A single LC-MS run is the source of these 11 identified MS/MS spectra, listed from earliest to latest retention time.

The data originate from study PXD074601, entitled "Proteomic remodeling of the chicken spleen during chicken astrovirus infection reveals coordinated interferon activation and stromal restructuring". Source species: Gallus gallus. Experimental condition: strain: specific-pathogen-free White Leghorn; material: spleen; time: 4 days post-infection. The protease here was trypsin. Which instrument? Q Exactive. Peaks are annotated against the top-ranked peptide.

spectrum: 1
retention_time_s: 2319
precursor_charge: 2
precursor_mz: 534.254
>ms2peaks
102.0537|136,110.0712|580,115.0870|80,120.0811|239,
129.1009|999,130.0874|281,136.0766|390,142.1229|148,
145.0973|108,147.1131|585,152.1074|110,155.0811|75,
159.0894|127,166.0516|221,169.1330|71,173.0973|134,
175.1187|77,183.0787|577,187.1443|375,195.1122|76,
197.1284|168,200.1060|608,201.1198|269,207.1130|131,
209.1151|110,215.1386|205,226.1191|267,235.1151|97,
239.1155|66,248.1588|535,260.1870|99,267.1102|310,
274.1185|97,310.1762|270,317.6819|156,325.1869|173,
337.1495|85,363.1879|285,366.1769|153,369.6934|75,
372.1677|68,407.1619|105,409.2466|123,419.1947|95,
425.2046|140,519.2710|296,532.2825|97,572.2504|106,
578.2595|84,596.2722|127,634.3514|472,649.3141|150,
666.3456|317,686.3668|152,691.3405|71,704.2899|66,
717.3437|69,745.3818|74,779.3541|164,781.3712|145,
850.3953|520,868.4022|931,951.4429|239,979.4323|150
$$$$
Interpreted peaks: 147.11 is y1 +K, 248.16 is y2 +T, 363.19 is y3 +D, 519.27 is y5 +GV, 666.35 is y6 +F, 781.37 is y7 +D, 868.40 is y8 +S, 200.11 is b2 +AQ, 129.10 is y1-H2O, 130.09 is y1-NH3, 649.31 is y6-NH3, 850.40 is y8-H2O, 979.43 is y9-NH3, 183.08 is b2-NH3, 419.19 is internal-DFGV, 120.08 is Imm-F
Possible peptides:
1) AQSDFGVDTK, probability 99%
Modified residues: none; Calculated mass: 1066.4931 Da; Cleavages seen: 7 of 9

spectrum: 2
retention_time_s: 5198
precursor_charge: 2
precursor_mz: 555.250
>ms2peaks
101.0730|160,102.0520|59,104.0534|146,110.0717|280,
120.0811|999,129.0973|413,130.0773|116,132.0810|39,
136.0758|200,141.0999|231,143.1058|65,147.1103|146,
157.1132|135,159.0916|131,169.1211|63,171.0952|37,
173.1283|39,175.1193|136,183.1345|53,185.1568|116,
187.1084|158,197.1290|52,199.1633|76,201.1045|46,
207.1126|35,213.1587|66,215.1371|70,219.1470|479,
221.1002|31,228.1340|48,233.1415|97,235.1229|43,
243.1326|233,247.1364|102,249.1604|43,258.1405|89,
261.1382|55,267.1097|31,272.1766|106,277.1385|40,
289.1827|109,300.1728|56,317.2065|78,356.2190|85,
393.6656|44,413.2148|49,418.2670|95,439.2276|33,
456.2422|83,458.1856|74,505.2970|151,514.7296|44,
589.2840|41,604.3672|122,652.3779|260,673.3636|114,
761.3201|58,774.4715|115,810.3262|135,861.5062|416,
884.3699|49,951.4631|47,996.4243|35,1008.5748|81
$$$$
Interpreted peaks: 147.11 is y1 +K, 413.21 is y3 +HE, 810.33 is y6 +C(mmts)TF, 996.42 is y7 +W, 300.17 is b2 +LW, 258.14 is y2-H2O, 272.18 is a2, 110.07 is Imm-H, 120.08 is Imm-F, 159.09 is Imm-W
Possible peptides:
1) LWC(mmts)TFHEK, probability 90%
Modified residues: methylthio (MMTS) blocking on C3; Calculated mass: 1108.4834 Da; Cleavages seen: 4 of 7; Source protein: aldose reductase (AKR1B1, A0A8V0YJV4)

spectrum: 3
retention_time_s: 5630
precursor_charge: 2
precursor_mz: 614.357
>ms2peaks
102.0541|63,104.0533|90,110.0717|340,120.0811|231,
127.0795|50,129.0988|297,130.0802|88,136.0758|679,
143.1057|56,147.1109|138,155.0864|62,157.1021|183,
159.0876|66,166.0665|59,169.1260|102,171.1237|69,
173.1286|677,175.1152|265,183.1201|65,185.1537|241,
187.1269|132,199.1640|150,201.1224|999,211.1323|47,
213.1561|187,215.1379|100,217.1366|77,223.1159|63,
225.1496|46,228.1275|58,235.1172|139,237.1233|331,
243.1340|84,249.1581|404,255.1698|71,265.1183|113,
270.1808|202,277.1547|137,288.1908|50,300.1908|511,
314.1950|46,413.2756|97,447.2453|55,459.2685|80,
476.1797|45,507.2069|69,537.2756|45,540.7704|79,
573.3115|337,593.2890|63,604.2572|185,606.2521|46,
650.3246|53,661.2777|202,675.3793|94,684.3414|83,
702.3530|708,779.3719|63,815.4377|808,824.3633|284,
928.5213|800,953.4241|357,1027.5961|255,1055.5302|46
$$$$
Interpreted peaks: 459.27 is y4, 573.31 is y5 +N, 702.35 is y6 +E, 815.44 is y7 +L, 928.52 is y8 +L, 1027.60 is y9 +V, 201.12 is b2 +SL, 300.19 is b3 +V, 413.28 is b4 +L, 684.34 is y6-H2O, 173.13 is a2, 215.14 is internal-LE-CO, 243.13 is internal-LE, 102.05 is Imm-E
Possible peptides:
1) SLVLLENGNLR, probability 99%
Modified residues: none; Calculated mass: 1226.6983 Da; Cleavages seen: 6 of 10; Source protein: Dolichyl-diphosphooligosaccharide--protein glycosyltransferase 48 kDa subunit (DDOST, A0A8V0ZI24)

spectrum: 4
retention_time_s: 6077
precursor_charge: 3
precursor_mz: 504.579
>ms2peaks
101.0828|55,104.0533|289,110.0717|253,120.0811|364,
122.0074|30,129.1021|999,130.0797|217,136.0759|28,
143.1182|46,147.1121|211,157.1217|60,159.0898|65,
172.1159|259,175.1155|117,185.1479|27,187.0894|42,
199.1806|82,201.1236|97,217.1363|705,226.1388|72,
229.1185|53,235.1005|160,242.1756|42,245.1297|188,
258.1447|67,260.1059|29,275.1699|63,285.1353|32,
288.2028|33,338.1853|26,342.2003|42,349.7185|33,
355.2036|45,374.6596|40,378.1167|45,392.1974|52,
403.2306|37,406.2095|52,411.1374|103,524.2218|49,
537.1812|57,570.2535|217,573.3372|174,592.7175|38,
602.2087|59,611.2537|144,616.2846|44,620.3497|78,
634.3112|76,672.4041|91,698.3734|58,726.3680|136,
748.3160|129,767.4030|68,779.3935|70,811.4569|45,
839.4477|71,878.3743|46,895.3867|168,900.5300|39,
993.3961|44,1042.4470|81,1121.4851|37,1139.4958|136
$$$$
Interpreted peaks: 147.11 is y1 +K, 411.14 is y3 +C(mmts)D, 524.22 is y4 +L, 611.25 is y5 +S, 748.32 is y6 +H, 374.66 is y6++, 895.39 is y7 +F, 1042.45 is y8 +F, 1139.50 is y9 +P, 570.25 is y9++, 634.31 is y10++ +K, 245.13 is b2 +MI, 129.10 is y1-H2O, 1121.49 is y9-H2O, 217.14 is a2, 201.12 is internal-SL, 285.14 is internal-FH, 338.19 is internal-HSL, 378.12 is internal-LC(mmts)D, 392.20 is internal-PFF, 616.28 is internal-PFFHS, 104.05 is Imm-M, 110.07 is Imm-H, 120.08 is Imm-F
Possible peptides:
1) MIKPFFHSLC(mmts)DK, probability 99%
Modified residues: methylthio (MMTS) blocking on C10; Calculated mass: 1510.7135 Da; Cleavages seen: 9 of 11; Source protein: Thioredoxin (TXN, P08629)

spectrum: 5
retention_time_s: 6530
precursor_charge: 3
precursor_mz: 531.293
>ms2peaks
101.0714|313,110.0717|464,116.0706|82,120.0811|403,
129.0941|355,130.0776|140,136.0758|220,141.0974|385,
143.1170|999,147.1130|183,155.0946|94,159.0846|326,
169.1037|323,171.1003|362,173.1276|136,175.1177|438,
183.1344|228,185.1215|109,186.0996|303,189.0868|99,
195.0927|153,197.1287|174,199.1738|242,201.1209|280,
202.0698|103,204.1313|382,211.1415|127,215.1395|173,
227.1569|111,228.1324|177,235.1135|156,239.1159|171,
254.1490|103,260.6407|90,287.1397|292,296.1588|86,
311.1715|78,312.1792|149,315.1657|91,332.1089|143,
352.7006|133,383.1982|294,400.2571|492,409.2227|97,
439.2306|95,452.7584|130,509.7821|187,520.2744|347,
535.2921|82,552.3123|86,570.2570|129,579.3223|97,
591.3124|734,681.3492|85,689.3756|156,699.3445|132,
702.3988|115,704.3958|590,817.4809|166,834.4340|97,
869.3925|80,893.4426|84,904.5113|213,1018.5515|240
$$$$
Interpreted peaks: 147.11 is y1 +K, 204.13 is y2 +G, 400.26 is y4 +PV, 591.31 is b5, 296.16 is b5++, 869.39 is b7 +DY, 110.07 is Imm-H, 136.08 is Imm-Y
Possible peptides:
1) IWPHGDYPLIPVGK, probability 90%
Modified residues: none; Calculated mass: 1590.8558 Da; Cleavages seen: 5 of 13
Probably mixed in: GLTGQLSTDDLNSLIAHAHR (4+, m/z 530.53): 175.12 is y1, 312.18 is y2, 520.27 is y4, 704.40 is y6, 817.48 is y7, 904.51 is y8, 1018.55 is y9

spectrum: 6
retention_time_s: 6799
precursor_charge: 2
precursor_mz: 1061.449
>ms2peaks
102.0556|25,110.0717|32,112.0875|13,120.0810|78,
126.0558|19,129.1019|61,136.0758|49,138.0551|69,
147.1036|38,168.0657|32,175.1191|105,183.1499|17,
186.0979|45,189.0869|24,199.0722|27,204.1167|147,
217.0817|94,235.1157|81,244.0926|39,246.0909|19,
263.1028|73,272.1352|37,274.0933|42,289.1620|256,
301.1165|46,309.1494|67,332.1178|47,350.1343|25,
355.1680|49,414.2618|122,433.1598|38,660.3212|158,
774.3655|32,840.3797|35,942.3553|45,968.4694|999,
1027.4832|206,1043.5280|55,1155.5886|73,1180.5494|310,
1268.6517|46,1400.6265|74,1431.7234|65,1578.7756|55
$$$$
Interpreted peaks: 660.32 is y6, 774.37 is y7 +N, 968.47 is y9 +PP, 1180.55 is y11 +PD, 1400.63 is y13 +GY, 263.10 is b2 +DF, 350.13 is b3 +S, 942.36 is b8, 129.10 is y1-H2O, 189.09 is internal-SE-CO, 199.07 is internal-SE-H2O, 217.08 is internal-SE, 244.09 is internal-DQ, 301.12 is internal-DQG, 102.06 is Imm-E, 120.08 is Imm-F, 136.08 is Imm-Y
Possible peptides:
1) DFSEDQGYPDPPNPC(mmts)PIGK, probability 90%
Modified residues: methylthio (MMTS) blocking on C15; Calculated mass: 2120.8819 Da; Cleavages seen: 7 of 18

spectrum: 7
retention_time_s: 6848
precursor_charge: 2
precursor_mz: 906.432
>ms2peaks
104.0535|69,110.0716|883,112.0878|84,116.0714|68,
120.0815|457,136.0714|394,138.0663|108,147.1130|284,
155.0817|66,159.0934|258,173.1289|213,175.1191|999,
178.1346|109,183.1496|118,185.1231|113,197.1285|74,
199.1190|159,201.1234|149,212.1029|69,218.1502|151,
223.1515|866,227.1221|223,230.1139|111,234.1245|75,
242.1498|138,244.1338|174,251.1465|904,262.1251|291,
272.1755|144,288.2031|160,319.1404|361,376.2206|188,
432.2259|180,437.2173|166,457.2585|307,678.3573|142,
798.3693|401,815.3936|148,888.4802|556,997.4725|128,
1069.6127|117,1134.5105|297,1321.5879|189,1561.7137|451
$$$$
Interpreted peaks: 147.11 is y1 +K, 218.15 is y2 +A, 376.22 is y4 +AS, 815.39 is y7 +YFE, 1134.51 is y10 +GFD, 1561.71 is y14, 437.22 is b4, 678.36 is b6 +QL, 997.47 is b9 +GFD, 201.12 is y2-NH3, 798.37 is y7-NH3, 212.10 is internal-ASA-H2O, 230.11 is internal-ASA, 242.15 is internal-QL, 110.07 is Imm-H, 120.08 is Imm-F
Possible peptides:
1) HLADQLGFDYFEASAK, probability 90%
Modified residues: none; Calculated mass: 1810.8526 Da; Cleavages seen: 7 of 15; Source protein: Ras-related protein Rab-3 (RAB3B, A0A8V1A6D7)

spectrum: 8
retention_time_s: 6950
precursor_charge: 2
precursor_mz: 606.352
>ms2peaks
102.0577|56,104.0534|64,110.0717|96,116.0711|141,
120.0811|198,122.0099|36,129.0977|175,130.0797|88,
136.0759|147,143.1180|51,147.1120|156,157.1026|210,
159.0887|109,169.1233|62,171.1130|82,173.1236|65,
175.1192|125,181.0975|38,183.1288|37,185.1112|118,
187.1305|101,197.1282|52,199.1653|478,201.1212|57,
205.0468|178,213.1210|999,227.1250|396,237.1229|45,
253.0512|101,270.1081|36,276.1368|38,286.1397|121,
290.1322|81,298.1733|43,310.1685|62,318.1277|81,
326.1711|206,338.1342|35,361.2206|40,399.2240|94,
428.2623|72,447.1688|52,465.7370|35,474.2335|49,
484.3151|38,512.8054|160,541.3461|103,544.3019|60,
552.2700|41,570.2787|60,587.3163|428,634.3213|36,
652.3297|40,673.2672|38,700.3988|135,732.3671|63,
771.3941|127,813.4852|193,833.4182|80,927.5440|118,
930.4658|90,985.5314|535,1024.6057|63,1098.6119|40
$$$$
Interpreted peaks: 175.12 is y1 +R, 361.22 is y3 +SV, 587.32 is y5 +PE, 700.40 is y6 +L, 813.49 is y7 +L, 985.53 is y9 +GD, 1098.61 is y10 +L, 399.22 is b4, 286.14 is internal-LGD
Possible peptides:
1) LLGDLLPESVR, probability 99%
Modified residues: none; Calculated mass: 1210.6921 Da; Cleavages seen: 7 of 10; Source protein: Interferon regulatory factor 2 binding protein like (C5H14orf4, A0A1D5NX91)

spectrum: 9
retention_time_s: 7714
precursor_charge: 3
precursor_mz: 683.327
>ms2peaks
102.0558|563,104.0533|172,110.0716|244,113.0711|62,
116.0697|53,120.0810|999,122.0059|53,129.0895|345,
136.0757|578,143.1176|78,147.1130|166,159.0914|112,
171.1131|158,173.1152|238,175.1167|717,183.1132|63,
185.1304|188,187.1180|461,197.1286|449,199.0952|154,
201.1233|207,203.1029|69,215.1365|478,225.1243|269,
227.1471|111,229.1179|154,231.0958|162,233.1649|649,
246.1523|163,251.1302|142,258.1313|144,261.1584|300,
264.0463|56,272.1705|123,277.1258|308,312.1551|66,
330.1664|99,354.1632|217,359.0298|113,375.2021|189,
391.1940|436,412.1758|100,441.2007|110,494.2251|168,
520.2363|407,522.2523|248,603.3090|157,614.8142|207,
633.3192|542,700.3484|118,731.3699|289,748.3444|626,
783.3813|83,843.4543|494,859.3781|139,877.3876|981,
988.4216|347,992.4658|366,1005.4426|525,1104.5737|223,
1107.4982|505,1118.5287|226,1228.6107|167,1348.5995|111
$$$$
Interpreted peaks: 175.12 is y1 +R, 391.19 is y3 +SE, 520.24 is y4 +E, 633.32 is y5 +L, 748.34 is y6 +D, 877.39 is y7 +E, 1005.44 is y8 +Q, 1118.53 is y9 +L, 1348.60 is y11 +TE, 700.35 is b6, 859.38 is y7-H2O, 988.42 is y8-NH3, 494.23 is y8-H2O++, 225.12 is b2-H2O, 354.16 is b3-H2O, 441.20 is b4-H2O, 783.38 is b7-H2O, 102.06 is a1, 215.14 is a2, 201.12 is internal-DL-CO, 203.10 is internal-TE-CO, 229.12 is internal-DL, 231.10 is internal-TE, 312.16 is internal-LES-H2O, 330.17 is internal-LES
Possible peptides:
1) ELESQITELQEDLESER, probability 99%
Modified residues: none; Calculated mass: 2046.9593 Da; Cleavages seen: 9 of 16; Source protein: Myosin-9 (MYH9, P14105)

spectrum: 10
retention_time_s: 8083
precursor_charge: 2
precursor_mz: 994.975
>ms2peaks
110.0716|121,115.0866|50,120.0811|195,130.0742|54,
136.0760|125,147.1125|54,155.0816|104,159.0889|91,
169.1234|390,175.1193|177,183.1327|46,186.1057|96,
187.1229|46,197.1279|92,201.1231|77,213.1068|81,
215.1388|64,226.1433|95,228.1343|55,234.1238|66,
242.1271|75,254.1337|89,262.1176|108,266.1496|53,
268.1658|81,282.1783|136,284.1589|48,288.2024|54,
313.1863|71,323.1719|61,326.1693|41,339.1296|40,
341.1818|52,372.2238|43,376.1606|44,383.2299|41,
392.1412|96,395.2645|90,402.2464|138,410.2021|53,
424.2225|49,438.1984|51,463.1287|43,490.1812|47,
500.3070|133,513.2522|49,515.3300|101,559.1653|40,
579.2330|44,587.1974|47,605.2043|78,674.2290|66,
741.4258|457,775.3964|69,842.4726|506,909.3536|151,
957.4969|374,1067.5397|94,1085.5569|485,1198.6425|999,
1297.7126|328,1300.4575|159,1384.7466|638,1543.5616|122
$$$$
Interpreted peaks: 175.12 is y1 +R, 288.20 is y2 +L, 402.25 is y3 +N, 515.33 is y4 +I, 741.43 is y6 +PE, 842.47 is y7 +T, 957.50 is y8 +D, 1085.56 is y9 +Q, 1198.64 is y10 +L, 1297.71 is y11 +V, 1384.75 is y12 +S, 605.20 is b6, 1067.54 is y9-H2O, 587.20 is b6-H2O, 674.23 is b7-H2O, 155.08 is internal-GP, 197.13 is internal-PV, 228.13 is internal-IN, 266.15 is internal-PVS-H2O, 284.16 is internal-PVS, 341.18 is internal-SGPV, 383.23 is internal-PVSV
Possible peptides:
1) DC(mmts)SGPVSVLQDTPEINLR, probability 99%
Modified residues: methylthio (MMTS) blocking on C2; Calculated mass: 1987.9343 Da; Cleavages seen: 11 of 17

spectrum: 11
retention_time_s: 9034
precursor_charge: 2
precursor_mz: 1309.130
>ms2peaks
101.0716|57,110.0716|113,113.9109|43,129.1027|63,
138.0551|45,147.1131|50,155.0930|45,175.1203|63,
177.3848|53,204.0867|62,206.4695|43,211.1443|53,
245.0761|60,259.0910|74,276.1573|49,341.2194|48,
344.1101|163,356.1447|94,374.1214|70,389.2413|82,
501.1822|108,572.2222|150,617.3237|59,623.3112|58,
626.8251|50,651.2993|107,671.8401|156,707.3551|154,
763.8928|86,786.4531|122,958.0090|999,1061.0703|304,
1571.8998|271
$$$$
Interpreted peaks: 147.11 is y1 +K, 276.16 is y2 +E, 389.24 is y3 +L, 1571.90 is y15, 786.45 is y15++, 958.01 is y18++ +PPC(mmts), 245.08 is b2 +DE, 374.12 is b3 +E, 129.10 is y1-H2O, 211.14 is internal-PI, 259.09 is internal-EE, 344.11 is internal-PPC(mmts), 651.30 is internal-PPC(mmts)PPI, 110.07 is Imm-H
Possible peptides:
1) DEEEEAPPC(mmts)PPIPSHGSILALLEK, probability 90%
Modified residues: methylthio (MMTS) blocking on C9; Calculated mass: 2616.2451 Da; Cleavages seen: 7 of 23; Source protein: Proteasome activator complex subunit 1 (PSME1, A0A8V0XHF1)